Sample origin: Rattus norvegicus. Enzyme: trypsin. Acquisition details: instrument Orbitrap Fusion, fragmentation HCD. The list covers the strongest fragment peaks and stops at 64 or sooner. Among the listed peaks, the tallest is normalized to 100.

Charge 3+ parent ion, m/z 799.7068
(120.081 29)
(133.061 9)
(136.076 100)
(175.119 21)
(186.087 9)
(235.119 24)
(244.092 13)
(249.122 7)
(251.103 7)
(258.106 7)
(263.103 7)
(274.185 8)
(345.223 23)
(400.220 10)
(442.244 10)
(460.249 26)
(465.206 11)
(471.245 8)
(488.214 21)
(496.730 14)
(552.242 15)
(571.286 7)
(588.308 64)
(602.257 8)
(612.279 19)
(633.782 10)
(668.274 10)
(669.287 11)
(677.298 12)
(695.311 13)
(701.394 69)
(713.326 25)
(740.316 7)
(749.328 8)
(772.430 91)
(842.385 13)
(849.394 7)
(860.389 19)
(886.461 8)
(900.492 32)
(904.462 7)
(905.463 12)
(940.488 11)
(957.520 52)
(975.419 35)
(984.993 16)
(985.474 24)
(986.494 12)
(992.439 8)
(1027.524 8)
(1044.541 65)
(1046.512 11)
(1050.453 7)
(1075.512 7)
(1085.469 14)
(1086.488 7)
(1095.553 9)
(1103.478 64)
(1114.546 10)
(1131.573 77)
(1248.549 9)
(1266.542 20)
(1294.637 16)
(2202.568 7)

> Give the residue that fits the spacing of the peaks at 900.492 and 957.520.
The distance between the peaks is 57.028, which fits the residue mass of glycine (G), 57.021.

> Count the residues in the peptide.
The peptide is 21 residues long.

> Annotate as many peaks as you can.
y1 +R = 175.119, y2 +V = 274.185, y3 +A = 345.223, y4 +D = 460.249, y5 +Q = 588.308, y6 +I = 701.394, y7 +A = 772.430, y8 +Q = 900.492, y9 +G = 957.520, y10 +S = 1044.541, y11 +S = 1131.573, y12 +Y = 1294.637, b2 +PH = 235.119, b4 +TE = 465.206, b5 +F = 612.279, b6 +T = 713.326, b7 +F = 860.389, b8 +D = 975.419, b8(2+) = 488.214, b9 +Q = 1103.478, b9(2+) = 552.242, b10 +Y = 1266.542, b10(2+) = 633.782, b11(2+) +S = 677.298, b13(2+) +SG = 749.328, y4-H2O = 442.244, y5-NH3 = 571.286, y9-NH3 = 940.488, y10-NH3 = 1027.524, y11-NH3 = 1114.546, b6-H2O = 695.311, b7-H2O = 842.385, b9-H2O = 1085.469, b10-H2O = 1248.549, b11-H2O(2+) = 668.274, b13-H2O(2+) = 740.316, int GQ = 186.087, int DQ = 244.092, int FT = 249.122, int YS = 251.103, int FD = 263.103, immonium F = 120.081, immonium Y = 136.076

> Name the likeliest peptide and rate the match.
PHTEFTFDQYSSGQAIQDAVR
Confidence: 95%

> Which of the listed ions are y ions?
y1, y2, y3, y4, y5, y6, y7, y8, y9, y10, y11 and y12.

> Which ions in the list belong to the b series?
b2, b4, b5, b6, b7, b8, b9, b10, b11 and b13.